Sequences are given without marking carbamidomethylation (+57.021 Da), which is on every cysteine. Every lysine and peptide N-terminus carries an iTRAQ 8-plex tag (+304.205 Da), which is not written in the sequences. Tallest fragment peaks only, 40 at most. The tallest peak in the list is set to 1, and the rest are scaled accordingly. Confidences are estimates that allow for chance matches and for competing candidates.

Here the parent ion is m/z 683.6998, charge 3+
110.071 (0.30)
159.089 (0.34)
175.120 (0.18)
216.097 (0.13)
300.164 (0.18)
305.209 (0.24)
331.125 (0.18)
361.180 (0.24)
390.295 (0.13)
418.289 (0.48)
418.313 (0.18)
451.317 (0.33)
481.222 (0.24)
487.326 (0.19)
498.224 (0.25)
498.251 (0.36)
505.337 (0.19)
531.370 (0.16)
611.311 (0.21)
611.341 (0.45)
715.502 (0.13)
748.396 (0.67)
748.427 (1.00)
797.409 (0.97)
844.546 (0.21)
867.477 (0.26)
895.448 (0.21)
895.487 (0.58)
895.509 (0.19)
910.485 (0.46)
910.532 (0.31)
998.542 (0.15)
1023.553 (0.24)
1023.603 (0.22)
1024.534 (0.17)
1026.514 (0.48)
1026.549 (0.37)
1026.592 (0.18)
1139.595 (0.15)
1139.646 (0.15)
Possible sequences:
- LSQDFMILWLHGER (secure, 99%)
Mods: only the fixed ones; Calculated mass: 2048.0820 Da; Precursor error: -2.2 ppm; Bond coverage: 10 of 13; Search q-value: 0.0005; Protein: NHL repeat containing 3 (NHLRC3, A0ABI7Y4B4); Organism: Felis catus
Annotated peaks: 110.071: imm H, 159.089: imm W, 175.120: y1, 216.097: int SQ, 331.125: int SQD, 361.180: y3, 390.295: a1, 418.289: b1, 481.222: y4-NH3, 487.326: b2-H2O, 498.251: y4, 505.337: b2, 748.427: b4, 797.409: y6, 895.487: b5, 910.485: y7, 1026.514: b6, 1139.595: b7

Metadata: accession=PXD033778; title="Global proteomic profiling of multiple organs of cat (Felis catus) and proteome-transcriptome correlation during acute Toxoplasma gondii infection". Organism(s): Felis catus. Sample conditions: time: 7 days post-infection. The sample was digested using trypsin. MS/MS acquired on TripleTOF 5600.